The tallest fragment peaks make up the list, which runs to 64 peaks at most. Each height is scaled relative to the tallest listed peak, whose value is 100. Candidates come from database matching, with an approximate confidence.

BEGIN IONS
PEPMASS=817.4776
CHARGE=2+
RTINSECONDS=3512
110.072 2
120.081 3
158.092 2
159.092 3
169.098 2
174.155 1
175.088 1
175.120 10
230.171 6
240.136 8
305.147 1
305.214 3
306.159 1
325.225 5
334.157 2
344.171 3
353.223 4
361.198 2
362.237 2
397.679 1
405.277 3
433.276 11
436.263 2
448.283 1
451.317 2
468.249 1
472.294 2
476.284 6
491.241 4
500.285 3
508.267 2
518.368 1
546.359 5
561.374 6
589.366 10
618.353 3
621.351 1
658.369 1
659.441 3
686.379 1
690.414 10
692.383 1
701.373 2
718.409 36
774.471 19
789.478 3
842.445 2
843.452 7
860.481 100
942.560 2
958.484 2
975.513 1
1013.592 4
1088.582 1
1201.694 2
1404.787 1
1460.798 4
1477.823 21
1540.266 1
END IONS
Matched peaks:
m/z 175.120: y1+
m/z 361.198: y2+
m/z 508.267: y3+
m/z 621.351: y4+
m/z 692.383: y5+
m/z 860.481: y7+
m/z 975.513: y8+
m/z 1088.582: y9+
m/z 1201.694: y10+
m/z 433.276: b1+
m/z 546.359: b2+
m/z 659.441: b3+
m/z 774.471: b4+
m/z 942.560: b6+
m/z 1013.592: b7+
m/z 158.092: y1-NH3+
m/z 344.171: y2-NH3+
m/z 491.241: y3-NH3+
m/z 843.452: y7-NH3+
m/z 958.484: y8-NH3+
m/z 405.277: a1+
m/z 518.368: a2+
m/z 169.098: internal PA
m/z 240.136: internal PAA
m/z 306.159: internal FW-CO
m/z 334.157: internal FW
m/z 500.285: internal PAAIF
m/z 120.081: Imm-F
m/z 159.092: Imm-W
m/z 305.214: cleaved tag
Call: [TMTpro]-QLLDPAAIFWR
Assignment confidence: 0.99
Runners-up: none close
PTMs: a TMTpro tag on the N-terminus; Error: +5.7 ppm; Cleavages seen: 9 of 10; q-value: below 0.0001; Organism: Mus musculus; Precursor neutral mass: 1632.941 Da; Residues whose order the peaks leave open: P5-A6

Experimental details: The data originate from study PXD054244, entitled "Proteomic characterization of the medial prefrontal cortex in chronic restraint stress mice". The origin of the sample is Mus musculus. Experimental condition: material: medial prefrontal cortex. The sample was digested using trypsin. Recorded on Orbitrap Fusion Lumos.